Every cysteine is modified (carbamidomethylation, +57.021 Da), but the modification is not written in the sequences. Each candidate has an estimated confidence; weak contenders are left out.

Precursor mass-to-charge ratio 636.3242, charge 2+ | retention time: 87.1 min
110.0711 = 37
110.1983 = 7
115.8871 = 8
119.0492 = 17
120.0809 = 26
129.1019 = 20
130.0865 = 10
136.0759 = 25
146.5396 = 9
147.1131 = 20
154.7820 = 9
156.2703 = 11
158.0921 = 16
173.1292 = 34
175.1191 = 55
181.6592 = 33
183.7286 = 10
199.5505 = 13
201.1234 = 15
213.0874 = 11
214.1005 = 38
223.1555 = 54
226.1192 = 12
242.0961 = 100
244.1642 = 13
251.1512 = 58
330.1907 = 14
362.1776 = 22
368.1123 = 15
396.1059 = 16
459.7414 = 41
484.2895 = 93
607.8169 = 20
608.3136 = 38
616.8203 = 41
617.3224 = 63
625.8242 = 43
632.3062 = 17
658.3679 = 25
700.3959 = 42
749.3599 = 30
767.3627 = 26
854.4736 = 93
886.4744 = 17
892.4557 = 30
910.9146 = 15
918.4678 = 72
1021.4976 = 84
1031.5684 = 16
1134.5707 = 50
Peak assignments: 1021.4976 y8; 251.1512 b2; 175.1191 y1; 223.1555 a2; 110.0711 immonium H; 892.4557 y7; 120.0809 immonium F; 632.3062 y5; 158.0921 y1-NH3
Shortlist: {"HLEFIEEAQR": "confident"}
Modified residues: none; Formula: C56H86N16O18; Precursor mass error: +2.6 ppm; Explained intensity: 24%; Bonds covered: 4 of 9; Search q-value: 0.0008; Species: Mycobacterium tuberculosis; Order not shown by the fragments: H1-L2, F4-I5, E6-Q9

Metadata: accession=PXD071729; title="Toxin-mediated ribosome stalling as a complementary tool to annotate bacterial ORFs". The sample derives from Mycobacterium tuberculosis H37Rv. Enzymatic digestion was performed using trypsin. The data come from Orbitrap Eclipse.